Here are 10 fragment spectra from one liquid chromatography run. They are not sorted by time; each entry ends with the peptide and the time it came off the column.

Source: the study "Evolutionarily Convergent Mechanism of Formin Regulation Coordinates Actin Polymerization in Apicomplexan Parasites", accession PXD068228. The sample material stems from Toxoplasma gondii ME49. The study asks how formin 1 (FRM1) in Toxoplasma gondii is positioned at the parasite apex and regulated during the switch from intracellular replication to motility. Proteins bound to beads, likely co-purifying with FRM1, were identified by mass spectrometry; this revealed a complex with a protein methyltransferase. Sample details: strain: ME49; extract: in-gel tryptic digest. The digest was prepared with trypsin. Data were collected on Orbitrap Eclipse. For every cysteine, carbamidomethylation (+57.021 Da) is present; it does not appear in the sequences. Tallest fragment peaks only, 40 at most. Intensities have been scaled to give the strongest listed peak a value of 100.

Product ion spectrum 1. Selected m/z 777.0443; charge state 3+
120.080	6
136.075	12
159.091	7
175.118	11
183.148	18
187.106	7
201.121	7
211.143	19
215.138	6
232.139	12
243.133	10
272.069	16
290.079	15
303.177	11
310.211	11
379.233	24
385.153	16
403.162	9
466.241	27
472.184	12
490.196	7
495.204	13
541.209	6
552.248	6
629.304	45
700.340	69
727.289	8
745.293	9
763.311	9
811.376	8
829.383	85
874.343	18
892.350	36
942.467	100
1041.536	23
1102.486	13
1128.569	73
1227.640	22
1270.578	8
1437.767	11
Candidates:
1. ECLSSWEPLVSVLEAYYAGR | 0.99
Peak annotations:
| m/z | ion |
|---|---|
| 136.075 | Imm-Y |
| 159.091 | Imm-W |
| 175.118 | y1 |
| 183.148 | int PL-CO |
| 187.106 | int VS |
| 201.121 | int LS |
| 211.143 | int PL |
| 215.138 | int LE-CO |
| 232.139 | y2 |
| 243.133 | int LE |
| 272.069 | b2-H2O |
| 290.079 | b2 |
| 303.177 | y3 |
| 310.211 | int PLV |
| 385.153 | b3-H2O |
| 403.162 | b3 |
| 466.241 | y4 |
| 472.184 | b4-H2O |
| 490.196 | b4 |
| 629.304 | y5 |
| 700.340 | y6 |
| 745.293 | b6-H2O |
| 763.311 | b6 |
| 811.376 | y7-H2O |
| 829.383 | y7 |
| 874.343 | b7-H2O |
| 892.350 | b7 |
| 942.467 | y8 |
| 1041.536 | y9 |
| 1102.486 | b9 |
| 1128.569 | y10 |
| 1227.640 | y11 |
| 1270.578 | b11-H2O |
| 1437.767 | y13 |
Retention time: 111.7 min

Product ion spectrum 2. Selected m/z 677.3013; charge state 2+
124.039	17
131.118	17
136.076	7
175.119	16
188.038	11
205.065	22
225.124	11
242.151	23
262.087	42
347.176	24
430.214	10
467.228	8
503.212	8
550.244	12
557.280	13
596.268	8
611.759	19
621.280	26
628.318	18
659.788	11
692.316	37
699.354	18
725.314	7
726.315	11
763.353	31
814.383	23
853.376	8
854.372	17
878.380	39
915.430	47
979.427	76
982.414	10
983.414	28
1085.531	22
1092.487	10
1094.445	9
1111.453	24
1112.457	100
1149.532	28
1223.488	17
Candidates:
1. GM[Oxidation]GLTDAAAM[Oxidation]NGGR | 0.99
Peak annotations:
| m/z | ion |
|---|---|
| 175.119 | y1 |
| 205.065 | b2 |
| 262.087 | b3 |
| 550.244 | y5 |
| 557.280 | y6-CH4SO |
| 621.280 | y6 |
| 628.318 | y7-CH4SO |
| 692.316 | y7 |
| 699.354 | y8-CH4SO |
| 763.353 | y8 |
| 814.383 | y9-CH4SO |
| 878.380 | y9 |
| 915.430 | y10-CH4SO |
| 979.427 | y10 |
| 1085.531 | y12-CH4SO |
| 1149.532 | y12 |
Likely co-fragmented peptide: LQEEQEEYER, charge 2, m/z 676.80; its peaks: b2 242.151, y3 467.228, y4 596.268, y5 725.314, y6 853.376, y7 982.414, y8 1111.453
Retention time: 18.5 min

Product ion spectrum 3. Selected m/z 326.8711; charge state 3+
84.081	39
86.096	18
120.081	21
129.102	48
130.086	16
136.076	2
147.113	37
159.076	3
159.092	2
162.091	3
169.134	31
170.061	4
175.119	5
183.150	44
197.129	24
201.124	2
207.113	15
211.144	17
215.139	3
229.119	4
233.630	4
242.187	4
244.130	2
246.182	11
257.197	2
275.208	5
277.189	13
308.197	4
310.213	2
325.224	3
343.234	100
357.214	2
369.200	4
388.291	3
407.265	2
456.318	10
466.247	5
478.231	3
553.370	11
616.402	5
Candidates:
1. SFKDLLKK | 0.98
Peak annotations:
| m/z | ion |
|---|---|
| 84.081 | Imm-K-NH3 |
| 86.096 | Imm-L/I |
| 120.081 | Imm-F |
| 129.102 | y1-H2O |
| 130.086 | y1-NH3 |
| 147.113 | y1 |
| 207.113 | a2 |
| 257.197 | y2-H2O |
| 275.208 | y2 |
| 357.214 | int KDL |
| 388.291 | y3 |
| 478.231 | b4 |
| 616.402 | y5 |
Retention time: 26.3 min

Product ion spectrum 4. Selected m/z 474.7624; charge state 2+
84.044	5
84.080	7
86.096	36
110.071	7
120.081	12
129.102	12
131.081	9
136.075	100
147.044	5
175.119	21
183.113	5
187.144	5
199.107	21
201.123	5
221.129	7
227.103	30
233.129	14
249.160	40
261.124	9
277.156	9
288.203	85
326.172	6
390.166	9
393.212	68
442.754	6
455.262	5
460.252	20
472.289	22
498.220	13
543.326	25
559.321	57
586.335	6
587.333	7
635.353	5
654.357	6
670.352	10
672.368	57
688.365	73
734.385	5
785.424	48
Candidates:
1. YLEAPSIR | 0.99
Peak annotations:
| m/z | ion |
|---|---|
| 84.044 | Imm-E-H2O |
| 86.096 | Imm-L/I |
| 136.075 | Imm-Y |
| 175.119 | y1 |
| 183.113 | int SI-H2O |
| 201.123 | int SI |
| 249.160 | a2 |
| 277.156 | b2 |
| 288.203 | y2 |
| 455.262 | y4-NH3 |
| 472.289 | y4 |
| 543.326 | y5 |
| 654.357 | y6-H2O |
| 672.368 | y6 |
Retention time: 43.7 min

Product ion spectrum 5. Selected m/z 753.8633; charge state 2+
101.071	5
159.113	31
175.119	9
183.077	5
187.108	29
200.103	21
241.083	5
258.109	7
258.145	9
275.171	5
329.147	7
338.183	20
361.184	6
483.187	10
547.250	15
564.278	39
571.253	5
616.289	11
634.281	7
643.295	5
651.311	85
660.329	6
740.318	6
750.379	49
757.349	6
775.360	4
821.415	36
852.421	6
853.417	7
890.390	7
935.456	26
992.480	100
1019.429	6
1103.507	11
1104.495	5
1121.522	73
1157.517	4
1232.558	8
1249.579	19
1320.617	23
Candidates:
1. SVAQEGNAVSPEYR | 0.99
Peak annotations:
| m/z | ion |
|---|---|
| 101.071 | Imm-Q |
| 159.113 | a2 |
| 175.119 | y1 |
| 187.108 | b2 |
| 200.103 | int AQ |
| 258.109 | int QE |
| 258.145 | b3 |
| 329.147 | int AQE |
| 338.183 | y2 |
| 547.250 | y4-NH3 |
| 564.278 | y4 |
| 616.289 | y11-H2O++ |
| 634.281 | y5-NH3 |
| 651.311 | y5 |
| 740.318 | b8-NH3 |
| 750.379 | y6 |
| 757.349 | b8 |
| 821.415 | y7 |
| 935.456 | y8 |
| 992.480 | y9 |
| 1103.507 | y10-H2O |
| 1104.495 | y10-NH3 |
| 1121.522 | y10 |
| 1232.558 | y11-NH3 |
| 1249.579 | y11 |
| 1320.617 | y12 |
Likely co-fragmented peptide: HLKTEDEEEEEDDLADGER, charge 3, m/z 753.66; its peaks: y3 361.184, y6 660.329, y7 775.360, y8 890.390, y9 1019.429
Retention time: 28.9 min

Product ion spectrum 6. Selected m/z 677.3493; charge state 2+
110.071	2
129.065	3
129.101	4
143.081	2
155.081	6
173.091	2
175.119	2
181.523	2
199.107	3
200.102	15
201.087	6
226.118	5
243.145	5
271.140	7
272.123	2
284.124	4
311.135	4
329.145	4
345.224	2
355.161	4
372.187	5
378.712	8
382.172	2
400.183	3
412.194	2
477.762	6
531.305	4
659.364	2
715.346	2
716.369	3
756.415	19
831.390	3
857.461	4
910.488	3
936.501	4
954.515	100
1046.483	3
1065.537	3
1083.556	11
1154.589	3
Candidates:
1. AGAAEPTPQWLGR | 0.99
Peak annotations:
| m/z | ion |
|---|---|
| 129.065 | b2 |
| 143.081 | int AA |
| 173.091 | int AE-CO |
| 175.119 | y1 |
| 199.107 | int PT |
| 200.102 | b3 |
| 201.087 | int AE |
| 226.118 | int PQ |
| 243.145 | a4 |
| 271.140 | b4 |
| 272.123 | int AAE |
| 329.145 | int GAAE |
| 345.224 | y3 |
| 372.187 | a5 |
| 378.712 | y6++ |
| 382.172 | b5-H2O |
| 400.183 | b5 |
| 412.194 | int PQW |
| 477.762 | y8++ |
| 531.305 | y4 |
| 659.364 | y5 |
| 756.415 | y6 |
| 857.461 | y7 |
| 936.501 | y8-H2O |
| 954.515 | y8 |
| 1065.537 | y9-H2O |
| 1083.556 | y9 |
| 1154.589 | y10 |
Retention time: 55.0 min

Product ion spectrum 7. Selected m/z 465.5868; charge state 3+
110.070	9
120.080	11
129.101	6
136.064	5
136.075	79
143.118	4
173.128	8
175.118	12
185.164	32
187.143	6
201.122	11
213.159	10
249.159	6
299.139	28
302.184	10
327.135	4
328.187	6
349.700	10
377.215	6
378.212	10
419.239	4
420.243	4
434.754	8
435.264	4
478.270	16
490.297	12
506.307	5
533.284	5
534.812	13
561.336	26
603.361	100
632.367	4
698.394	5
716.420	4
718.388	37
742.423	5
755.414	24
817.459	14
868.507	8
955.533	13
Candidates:
1. YYLSLGHALTTR | 0.99
Peak annotations:
| m/z | ion |
|---|---|
| 110.070 | Imm-H |
| 136.075 | Imm-Y |
| 173.128 | int LS-CO |
| 175.118 | y1 |
| 201.122 | int LS |
| 299.139 | a2 |
| 327.135 | b2 |
| 349.700 | y6++ |
| 377.215 | y3 |
| 378.212 | y7++ |
| 434.754 | y8++ |
| 478.270 | y9++ |
| 490.297 | y4 |
| 534.812 | y10++ |
| 561.336 | y5 |
| 698.394 | y6 |
| 755.414 | y7 |
| 868.507 | y8 |
| 955.533 | y9 |
Likely co-fragmented peptide: IVDPAFLR, charge 2, m/z 465.77; its peaks: b2 213.159, b3 328.187, y4 506.307, y5 603.361, y6 718.388, y7 817.459
Retention time: 61.0 min

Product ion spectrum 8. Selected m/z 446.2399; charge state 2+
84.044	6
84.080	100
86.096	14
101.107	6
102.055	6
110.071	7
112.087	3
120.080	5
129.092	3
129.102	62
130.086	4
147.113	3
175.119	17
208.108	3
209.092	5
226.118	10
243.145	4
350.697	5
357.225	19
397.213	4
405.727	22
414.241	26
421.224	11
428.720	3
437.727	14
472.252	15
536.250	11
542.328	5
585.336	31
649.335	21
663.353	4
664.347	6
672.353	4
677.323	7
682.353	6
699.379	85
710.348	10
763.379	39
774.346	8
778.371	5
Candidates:
1. KNLDVM[Oxidation]R | 0.99
Peak annotations:
| m/z | ion |
|---|---|
| 84.080 | Imm-K-NH3 |
| 86.096 | Imm-L/I |
| 101.107 | a1 |
| 112.087 | Imm-R-NH3 |
| 175.119 | y1 |
| 226.118 | b2-NH3 |
| 243.145 | b2 |
| 357.225 | y3-CH4SO |
| 414.241 | precursor-CH4SO++ |
| 421.224 | y3 |
| 437.727 | precursor-NH3++ |
| 472.252 | y4-CH4SO |
| 536.250 | y4 |
| 585.336 | y5-CH4SO |
| 649.335 | y5 |
| 699.379 | y6-CH4SO |
| 763.379 | y6 |
Retention time: 12.2 min

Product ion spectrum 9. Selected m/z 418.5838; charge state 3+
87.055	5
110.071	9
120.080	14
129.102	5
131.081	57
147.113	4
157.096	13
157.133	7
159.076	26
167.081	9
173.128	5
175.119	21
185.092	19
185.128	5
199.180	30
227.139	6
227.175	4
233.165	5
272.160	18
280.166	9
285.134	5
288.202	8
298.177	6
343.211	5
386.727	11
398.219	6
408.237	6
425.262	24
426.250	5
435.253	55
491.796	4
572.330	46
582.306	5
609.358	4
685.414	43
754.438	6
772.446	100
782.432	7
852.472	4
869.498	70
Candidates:
1. SALLPSLFHLR | 0.99
Peak annotations:
| m/z | ion |
|---|---|
| 110.071 | Imm-H |
| 120.080 | Imm-F |
| 131.081 | a2 |
| 157.096 | int PS-CO |
| 157.133 | int AL-CO |
| 159.076 | b2 |
| 167.081 | int PS-H2O |
| 175.119 | y1 |
| 185.092 | int PS |
| 185.128 | int AL |
| 199.180 | int LL-CO |
| 227.175 | int LL |
| 272.160 | b3 |
| 280.166 | int LPS-H2O |
| 285.134 | int FH |
| 288.202 | y2 |
| 298.177 | int LPS |
| 343.211 | y5++ |
| 386.727 | y6++ |
| 398.219 | int LFH |
| 408.237 | y3-NH3 |
| 425.262 | y3 |
| 426.250 | y7-H2O++ |
| 435.253 | y7++ |
| 491.796 | y8++ |
| 572.330 | y4 |
| 582.306 | int PSLFH |
| 685.414 | y5 |
| 754.438 | y6-H2O |
| 772.446 | y6 |
| 852.472 | y7-NH3 |
| 869.498 | y7 |
Retention time: 84.6 min

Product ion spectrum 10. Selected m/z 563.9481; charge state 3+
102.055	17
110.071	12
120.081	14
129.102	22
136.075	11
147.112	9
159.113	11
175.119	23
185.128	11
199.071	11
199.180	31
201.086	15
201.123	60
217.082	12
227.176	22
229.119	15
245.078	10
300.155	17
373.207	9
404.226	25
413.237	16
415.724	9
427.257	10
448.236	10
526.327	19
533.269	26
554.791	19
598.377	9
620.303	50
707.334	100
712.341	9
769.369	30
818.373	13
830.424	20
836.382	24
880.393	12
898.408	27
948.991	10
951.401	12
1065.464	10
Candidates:
1. LLAEVVNDESSETQR | 0.99
Peak annotations:
| m/z | ion |
|---|---|
| 102.055 | Imm-E |
| 175.119 | y1 |
| 185.128 | int LA |
| 199.071 | int ES-H2O |
| 199.180 | a2 |
| 201.086 | int AE |
| 201.123 | int EV-CO |
| 217.082 | int ES |
| 227.176 | b2 |
| 229.119 | int EV |
| 245.078 | int DE |
| 300.155 | int AEV |
| 404.226 | y3 |
| 427.257 | b4 |
| 526.327 | b5 |
| 533.269 | y4 |
| 620.303 | y5 |
| 707.334 | y6 |
| 818.373 | y7-H2O |
| 836.382 | y7 |
| 951.401 | y8 |
| 1065.464 | y9 |
Retention time: 50.7 min